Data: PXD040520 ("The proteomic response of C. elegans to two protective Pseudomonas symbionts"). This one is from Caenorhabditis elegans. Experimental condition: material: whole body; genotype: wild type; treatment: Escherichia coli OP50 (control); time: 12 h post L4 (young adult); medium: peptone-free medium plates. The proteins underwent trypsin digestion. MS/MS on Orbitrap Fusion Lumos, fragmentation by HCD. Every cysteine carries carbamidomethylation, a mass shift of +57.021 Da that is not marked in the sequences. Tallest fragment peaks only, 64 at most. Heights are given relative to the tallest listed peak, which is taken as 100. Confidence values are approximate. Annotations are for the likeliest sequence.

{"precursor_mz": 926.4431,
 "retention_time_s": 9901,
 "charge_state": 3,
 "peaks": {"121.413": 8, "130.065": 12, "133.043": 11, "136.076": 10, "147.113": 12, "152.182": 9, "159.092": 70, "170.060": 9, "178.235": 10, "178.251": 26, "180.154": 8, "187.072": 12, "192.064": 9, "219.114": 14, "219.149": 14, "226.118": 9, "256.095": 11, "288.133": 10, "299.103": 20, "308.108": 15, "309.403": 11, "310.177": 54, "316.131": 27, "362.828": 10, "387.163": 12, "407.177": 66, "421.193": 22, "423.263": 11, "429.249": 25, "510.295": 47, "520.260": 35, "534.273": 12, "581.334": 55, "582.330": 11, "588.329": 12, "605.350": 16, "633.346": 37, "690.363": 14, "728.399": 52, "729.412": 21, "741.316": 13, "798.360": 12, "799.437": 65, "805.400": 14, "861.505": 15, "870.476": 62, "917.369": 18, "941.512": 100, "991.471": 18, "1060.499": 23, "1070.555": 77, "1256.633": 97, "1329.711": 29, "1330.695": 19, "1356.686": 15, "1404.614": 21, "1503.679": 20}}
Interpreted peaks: {"y1": 147.113, "y2": 310.177, "y3": 423.263, "y4": 510.295, "y5": 581.334, "y6": 728.399, "y7": 799.437, "y8": 870.476, "y9": 941.512, "y10": 1070.555, "y11": 1256.633, "b3": 407.177, "b4": 520.260, "b5": 633.346, "b6": 690.363, "b7": 805.400, "b9": 991.471, "b14-H2O": 1404.614, "b15-H2O": 1503.679, "a2": 219.149, "a5": 605.350, "int(GE)": 187.072, "int(AF)": 219.114, "int(WE-CO)": 288.133, "int(FC)": 308.108, "int(WE)": 316.131, "int(FCL)": 421.193, "int(FCLL)": 534.273, "imm. C(cam)": 133.043, "imm. Y": 136.076, "imm. W": 159.092}
Proposed peptide: VFCLLGDGESAEGSVWEAAAFASIYK (0.99)
Mods: only the fixed ones
Chemical formula: C126H185N29O40S
Bond coverage: 17 of 25
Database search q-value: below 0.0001
Protein match: transketolase (tkt-1, O17759)
Location: 145-170
Taxon: Caenorhabditis elegans
Observed mass: 2776.307 Da